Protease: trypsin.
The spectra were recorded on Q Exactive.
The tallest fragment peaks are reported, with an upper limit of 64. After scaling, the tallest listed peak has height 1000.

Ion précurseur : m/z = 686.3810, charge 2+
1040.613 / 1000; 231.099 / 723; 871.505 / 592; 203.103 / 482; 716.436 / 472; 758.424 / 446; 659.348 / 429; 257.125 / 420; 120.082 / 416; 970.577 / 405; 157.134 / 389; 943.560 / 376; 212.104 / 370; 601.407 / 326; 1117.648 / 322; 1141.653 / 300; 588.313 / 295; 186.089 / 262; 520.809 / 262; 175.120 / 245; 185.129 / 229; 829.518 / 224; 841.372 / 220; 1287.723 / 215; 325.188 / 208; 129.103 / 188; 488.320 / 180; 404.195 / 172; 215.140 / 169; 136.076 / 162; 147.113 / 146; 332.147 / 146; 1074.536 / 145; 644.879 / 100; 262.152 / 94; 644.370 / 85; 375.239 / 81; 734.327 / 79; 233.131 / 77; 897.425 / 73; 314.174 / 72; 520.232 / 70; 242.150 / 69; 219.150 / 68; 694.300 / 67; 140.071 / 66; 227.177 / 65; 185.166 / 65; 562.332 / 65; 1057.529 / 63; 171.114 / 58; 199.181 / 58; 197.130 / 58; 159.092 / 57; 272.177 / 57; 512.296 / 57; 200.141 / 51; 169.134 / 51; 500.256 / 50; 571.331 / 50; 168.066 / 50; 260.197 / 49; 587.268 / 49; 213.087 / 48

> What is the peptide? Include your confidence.
TETPNIDLLISR
ID confidence: confident
Next best: none in contention

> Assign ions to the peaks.
175.120 → y1 +R
262.152 → y2 +S
375.239 → y3 +I
488.320 → y4 +L
601.407 → y5 +L
716.436 → y6 +D
829.518 → y7 +I
943.560 → y8 +N
1040.613 → y9 +P
520.809 → y9++
1141.653 → y10 +T
571.331 → y10++
231.099 → b2 +TE
332.147 → b3 +T
512.296 → y9-NH3++
562.332 → y10-H2O++
213.087 → b2-H2O
203.103 → a2
325.188 → int PNI

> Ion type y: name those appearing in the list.
y1, y2, y3, y4, y5, y6, y7, y8, y9 and y10.

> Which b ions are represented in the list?
b2 and b3.

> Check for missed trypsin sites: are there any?
No, none.